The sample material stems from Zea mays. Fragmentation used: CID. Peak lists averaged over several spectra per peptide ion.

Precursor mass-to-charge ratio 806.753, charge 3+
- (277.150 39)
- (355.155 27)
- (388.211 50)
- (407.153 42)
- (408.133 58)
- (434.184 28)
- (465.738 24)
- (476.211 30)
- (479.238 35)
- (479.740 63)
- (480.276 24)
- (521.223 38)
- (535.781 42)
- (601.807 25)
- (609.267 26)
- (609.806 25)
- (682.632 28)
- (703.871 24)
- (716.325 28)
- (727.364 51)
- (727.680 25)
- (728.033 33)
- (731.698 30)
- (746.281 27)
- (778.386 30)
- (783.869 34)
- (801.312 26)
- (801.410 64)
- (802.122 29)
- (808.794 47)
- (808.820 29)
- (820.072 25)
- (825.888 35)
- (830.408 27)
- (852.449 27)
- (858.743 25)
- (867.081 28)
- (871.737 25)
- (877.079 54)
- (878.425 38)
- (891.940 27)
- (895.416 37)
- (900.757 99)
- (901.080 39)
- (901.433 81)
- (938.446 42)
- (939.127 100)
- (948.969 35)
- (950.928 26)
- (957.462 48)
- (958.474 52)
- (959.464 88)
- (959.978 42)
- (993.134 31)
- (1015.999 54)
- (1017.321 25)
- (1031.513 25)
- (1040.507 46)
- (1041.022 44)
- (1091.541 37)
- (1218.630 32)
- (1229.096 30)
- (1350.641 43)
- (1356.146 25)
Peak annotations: 959.464 (b16++), 1015.999 (b17++), 958.474 (b8 isotope), 388.211 (y4), 957.462 (b8), 535.781 (b9++), 959.978 (b16++ isotope), 479.238 (b8++), 825.888 (b14-NH3++), 948.969 (y17-H2O++), 783.869 (b13++), 716.325 (b6)
Possible peptides:
#1 YPSRPDIQIFSDFTLHIPSGK	90%
Calculated mass: 2417.2379 Da; Explained intensity: 22%; Cleavages seen: 6 of 20; Residues whose order the peaks leave open: Y1-D6, I7-Q8, F10-F13, T14-H16, P18-K21